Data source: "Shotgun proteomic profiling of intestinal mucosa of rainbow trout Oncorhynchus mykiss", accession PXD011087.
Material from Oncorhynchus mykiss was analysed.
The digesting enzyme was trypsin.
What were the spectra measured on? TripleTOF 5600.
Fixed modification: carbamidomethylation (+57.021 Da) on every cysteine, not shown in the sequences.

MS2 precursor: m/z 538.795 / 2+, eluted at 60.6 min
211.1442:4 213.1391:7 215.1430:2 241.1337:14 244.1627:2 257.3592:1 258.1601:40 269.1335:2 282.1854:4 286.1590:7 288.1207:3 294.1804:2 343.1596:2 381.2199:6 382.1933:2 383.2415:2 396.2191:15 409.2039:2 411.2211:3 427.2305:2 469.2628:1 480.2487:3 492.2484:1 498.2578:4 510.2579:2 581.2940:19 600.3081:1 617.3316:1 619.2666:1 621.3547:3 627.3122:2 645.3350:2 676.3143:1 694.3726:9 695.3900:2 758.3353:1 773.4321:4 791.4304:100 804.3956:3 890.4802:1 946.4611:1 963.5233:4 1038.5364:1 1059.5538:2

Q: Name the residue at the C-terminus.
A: The residue is lysine (K).

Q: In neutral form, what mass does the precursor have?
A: Using (m/z − 1.00728) × 2, the mass is 1075.575 Da.

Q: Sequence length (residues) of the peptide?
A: 9 residues in total.

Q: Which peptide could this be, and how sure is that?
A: WVPLAESFK
Chance of being right: 0.99

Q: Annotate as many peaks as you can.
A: 211.1442 (PL internal), 258.1601 (a2), 286.1590 (b2), 288.1207 (AES internal), 294.1804 (y2), 381.2199 (y3), 396.2191 (y7(2+)), 411.2211 (PLAE internal), 492.2484 (y4-H2O), 498.2578 (PLAES internal), 510.2579 (y4), 581.2940 (y5), 694.3726 (y6), 773.4321 (y7-H2O), 791.4304 (y7)